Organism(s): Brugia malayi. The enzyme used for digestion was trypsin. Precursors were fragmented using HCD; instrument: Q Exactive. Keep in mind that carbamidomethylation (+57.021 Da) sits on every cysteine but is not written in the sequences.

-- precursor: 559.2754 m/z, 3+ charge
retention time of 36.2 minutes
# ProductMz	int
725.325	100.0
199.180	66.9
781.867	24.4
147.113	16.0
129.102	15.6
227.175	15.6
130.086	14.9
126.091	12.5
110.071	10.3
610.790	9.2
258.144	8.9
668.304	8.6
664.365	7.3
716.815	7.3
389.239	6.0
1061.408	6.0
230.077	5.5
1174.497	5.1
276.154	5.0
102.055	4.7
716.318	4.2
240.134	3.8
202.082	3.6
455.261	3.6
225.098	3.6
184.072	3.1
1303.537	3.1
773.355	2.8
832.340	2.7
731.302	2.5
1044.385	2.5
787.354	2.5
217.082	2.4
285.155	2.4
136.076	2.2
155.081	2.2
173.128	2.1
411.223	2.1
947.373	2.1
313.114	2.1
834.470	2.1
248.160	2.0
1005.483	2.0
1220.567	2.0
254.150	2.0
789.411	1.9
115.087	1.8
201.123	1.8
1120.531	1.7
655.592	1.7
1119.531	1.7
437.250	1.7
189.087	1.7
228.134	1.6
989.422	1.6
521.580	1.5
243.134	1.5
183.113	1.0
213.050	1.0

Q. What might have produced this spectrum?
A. IINDTNSEREDLEK - 0.99

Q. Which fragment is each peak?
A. 102.055 [imm E] | 129.102 [y1-H2O+] | 130.086 [y1-NH3+] | 147.113 [y1+] | 184.072 [internal NS-H2O] | 189.087 [internal DT-CO] | 199.180 [a2+] | 202.082 [internal NS] | 217.082 [internal DT] | 227.175 [b2+] | 228.134 [internal IN] | 230.077 [internal ND] | 243.134 [internal LE] | 258.144 [y2-H2O+] | 276.154 [y2+] | 389.239 [y3+] | 521.580 [y13+++] | 610.790 [y10++] | 668.304 [y11++] | 716.318 [y12-H2O++] | 716.815 [y12-NH3++] | 725.325 [y12++] | 773.355 [y13-NH3++] | 781.867 [y13++] | 789.411 [y6+] | 1005.483 [y8+] | 1119.531 [y9+] | 1120.531 [y9+ M+1] | 1220.567 [y10+]